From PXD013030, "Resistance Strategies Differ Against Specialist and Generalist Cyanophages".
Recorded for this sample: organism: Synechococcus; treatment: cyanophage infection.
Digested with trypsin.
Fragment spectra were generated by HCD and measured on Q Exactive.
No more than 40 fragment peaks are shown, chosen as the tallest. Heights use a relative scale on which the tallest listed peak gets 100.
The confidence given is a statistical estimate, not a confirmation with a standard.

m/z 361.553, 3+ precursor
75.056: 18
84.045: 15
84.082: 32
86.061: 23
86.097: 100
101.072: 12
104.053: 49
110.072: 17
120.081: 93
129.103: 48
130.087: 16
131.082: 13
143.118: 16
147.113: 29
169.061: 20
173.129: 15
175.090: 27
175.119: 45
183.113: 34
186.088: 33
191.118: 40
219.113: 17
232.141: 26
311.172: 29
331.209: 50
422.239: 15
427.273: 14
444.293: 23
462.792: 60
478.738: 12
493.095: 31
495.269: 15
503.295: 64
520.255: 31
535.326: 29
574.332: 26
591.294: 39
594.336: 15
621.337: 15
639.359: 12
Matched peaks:
175.119	y1 +R
232.141	y2 +G
331.209	y3 +V
444.293	y4 +L
427.273	y8(2+)
462.792	y9(2+) +A
639.359	b6
131.082	a1
86.097	Imm-L/I
Candidate: [Carbamidomethyl]-TARPGVLVGR (confidence 0.80)
Neutral mass: 1081.637 Da